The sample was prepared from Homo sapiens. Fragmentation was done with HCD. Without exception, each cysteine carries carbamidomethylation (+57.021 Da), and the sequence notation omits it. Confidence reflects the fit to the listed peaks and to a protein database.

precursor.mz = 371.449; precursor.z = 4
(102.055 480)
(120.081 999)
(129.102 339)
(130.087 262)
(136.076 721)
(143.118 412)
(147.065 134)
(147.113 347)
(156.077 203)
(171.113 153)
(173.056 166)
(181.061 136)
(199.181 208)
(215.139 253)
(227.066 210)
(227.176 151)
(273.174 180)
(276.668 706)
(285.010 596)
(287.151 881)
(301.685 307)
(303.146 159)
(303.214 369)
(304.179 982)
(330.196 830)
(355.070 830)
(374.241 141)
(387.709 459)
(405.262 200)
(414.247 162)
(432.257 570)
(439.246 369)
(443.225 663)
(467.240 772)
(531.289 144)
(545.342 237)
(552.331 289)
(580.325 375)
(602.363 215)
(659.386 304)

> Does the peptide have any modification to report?
No.

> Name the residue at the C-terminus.
The residue is lysine (K).

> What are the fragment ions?
147.113 is y1, 303.214 is y2, 432.257 is y3, 545.342 is y4, 273.174 is y4++, 602.363 is y5, 301.685 is y5++, 659.386 is y6, 330.196 is y6++, 387.709 is y7++, 304.179 is b2, 467.240 is b3, 580.325 is b4, 129.102 is y1-H2O, 130.087 is y1-NH3, 414.247 is y3-H2O, 443.225 is y8-H2O++, 287.151 is b2-NH3, 439.246 is a3, 552.331 is a4, 143.118 is int. GL-CO, 171.113 is int. GL, 173.056 is int. DG, 102.055 is Imm-E, 120.081 is Imm-F, 136.076 is Imm-Y

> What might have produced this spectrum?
{"FRYLEDGGLERK": "99%"}